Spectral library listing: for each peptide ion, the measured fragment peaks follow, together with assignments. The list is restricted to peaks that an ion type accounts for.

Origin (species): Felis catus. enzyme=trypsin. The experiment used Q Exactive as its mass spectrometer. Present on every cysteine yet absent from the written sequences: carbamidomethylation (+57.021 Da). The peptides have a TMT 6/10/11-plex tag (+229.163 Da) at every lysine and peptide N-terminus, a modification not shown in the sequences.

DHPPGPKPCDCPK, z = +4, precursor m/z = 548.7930
1) [110.072, 18] (imm H)
2) [133.043, 4] (imm C(cam))
3) [230.171, 100] (tag ion)
4) [241.633, 3] (b2++)
5) [345.197, 41] (b1+)
6) [376.275, 31] (y1+)
7) [454.261, 28] (a2+)
8) [473.329, 26] (y2+)
9) [482.257, 67] (b2+)
10) [503.239, 4] (y6++)
11) [512.340, 7] (GPK internal)
12) [520.603, 3] (b10+++)
13) [538.628, 16] (y10+++)
14) [570.980, 18] (y11+++)
15) [594.347, 8] (b7++)
16) [609.389, 4] (PGPK internal)
17) [633.352, 9] (y3+)
18) [730.390, 5] (y8++)
19) [748.388, 3] (y4+)
20) [758.905, 8] (y9++)
21) [807.421, 12] (y10++)
22) [1005.461, 8] (y6+)
P(correct): 99%